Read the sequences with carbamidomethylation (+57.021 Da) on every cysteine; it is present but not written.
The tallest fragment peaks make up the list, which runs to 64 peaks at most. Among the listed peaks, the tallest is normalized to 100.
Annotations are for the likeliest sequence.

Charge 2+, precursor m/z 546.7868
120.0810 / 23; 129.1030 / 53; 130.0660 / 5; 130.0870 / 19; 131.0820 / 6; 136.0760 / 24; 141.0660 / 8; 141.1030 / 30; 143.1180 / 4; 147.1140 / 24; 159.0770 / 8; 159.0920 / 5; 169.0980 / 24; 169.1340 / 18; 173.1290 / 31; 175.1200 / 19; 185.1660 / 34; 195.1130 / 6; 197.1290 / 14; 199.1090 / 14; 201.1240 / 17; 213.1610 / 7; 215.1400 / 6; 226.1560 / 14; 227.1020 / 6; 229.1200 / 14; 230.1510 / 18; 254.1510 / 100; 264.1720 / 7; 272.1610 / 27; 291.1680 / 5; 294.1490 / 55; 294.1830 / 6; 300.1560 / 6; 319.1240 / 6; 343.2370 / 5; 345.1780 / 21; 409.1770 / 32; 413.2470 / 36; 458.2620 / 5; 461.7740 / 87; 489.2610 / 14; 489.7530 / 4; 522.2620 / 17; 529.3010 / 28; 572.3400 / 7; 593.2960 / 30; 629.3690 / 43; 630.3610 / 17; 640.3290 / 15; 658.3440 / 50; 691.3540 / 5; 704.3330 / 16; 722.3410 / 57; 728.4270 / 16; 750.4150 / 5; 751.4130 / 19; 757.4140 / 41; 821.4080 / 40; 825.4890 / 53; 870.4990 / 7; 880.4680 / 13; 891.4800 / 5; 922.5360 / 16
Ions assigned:
- y1-H2O+, 129.1030
- y1-NH3+, 130.0870
- a2+, 131.0820
- b2-H2O+, 141.0660
- y1+, 147.1140
- b2+, 159.0770
- y2-CH4SO+, 230.1510
- b3-H2O+, 254.1510
- b3+, 272.1610
- y2+, 294.1490
- int VEA, 300.1560
- y3-CH4SO+, 345.1780
- y3+, 409.1770
- y4-CH4SO+, 458.2620
- y4+, 522.2620
- y5-CH4SO+, 529.3010
- y5+, 593.2960
- y6-CH4SO+, 658.3440
- y6-H2O+, 704.3330
- y6+, 722.3410
- y7-CH4SO+, 757.4140
- y7+, 821.4080
- y8-CH4SO+, 870.4990
Match: GTLVEAIDM(+15.99)K 99%
Modified residues: oxidation on M9
Precursor mass error: +5.3 ppm
Backbone bonds with an ion: 8 of 9
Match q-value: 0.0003

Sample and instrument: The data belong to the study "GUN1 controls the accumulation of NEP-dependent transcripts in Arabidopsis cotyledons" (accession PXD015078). The sample was prepared from Arabidopsis thaliana. Sample conditions: strain: Col-0; genotype: wild type; material: seedlings (cotyledons); treatment: none (no lincomycin); time: 6 days after sowing; extract: soluble protein fraction. Proteolysis was carried out with trypsin. Data acquired on Q Exactive.